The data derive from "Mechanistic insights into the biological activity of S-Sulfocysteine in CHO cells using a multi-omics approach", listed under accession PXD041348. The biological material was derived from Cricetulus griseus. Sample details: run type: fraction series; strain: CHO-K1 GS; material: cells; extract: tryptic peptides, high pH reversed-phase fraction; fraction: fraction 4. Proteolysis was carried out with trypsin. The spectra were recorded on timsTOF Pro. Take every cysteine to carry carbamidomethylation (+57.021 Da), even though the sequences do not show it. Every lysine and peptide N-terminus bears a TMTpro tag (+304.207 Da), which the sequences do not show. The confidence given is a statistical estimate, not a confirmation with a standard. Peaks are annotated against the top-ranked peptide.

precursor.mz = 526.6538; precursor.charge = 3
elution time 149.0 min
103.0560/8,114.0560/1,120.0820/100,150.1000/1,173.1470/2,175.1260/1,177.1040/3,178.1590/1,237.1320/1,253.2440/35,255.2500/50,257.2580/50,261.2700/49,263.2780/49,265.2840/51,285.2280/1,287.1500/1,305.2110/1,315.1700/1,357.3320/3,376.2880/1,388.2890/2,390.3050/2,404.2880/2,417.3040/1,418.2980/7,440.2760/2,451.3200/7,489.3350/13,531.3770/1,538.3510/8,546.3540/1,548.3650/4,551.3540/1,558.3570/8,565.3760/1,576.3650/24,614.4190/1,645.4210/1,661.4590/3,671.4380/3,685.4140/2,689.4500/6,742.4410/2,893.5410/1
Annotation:
451.3200  y1 +K
538.3510  y2 +S
685.4140  y3 +F
742.4410  y4 +G
418.2980  b1 +I
489.3350  b2 +A
576.3650  b3 +S
689.4500  b4 +I
893.5410  b6 +FG
558.3570  b3-18
671.4380  b4-18
390.3050  a1
661.4590  a4
120.0820  imm F
Possible peptides:
* IASIFGFSK (99%)
Elemental formula: C63[13C]14H122N12[15N]4O18 | Calculated mass: 1576.9474 Da | Mass error: -5.0 ppm | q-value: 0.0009 | From protein: Poly [ADP-ribose] polymerase (Parp14, A0A9J7FTT6) | Species: Cricetulus griseus | Order not shown by the fragments: none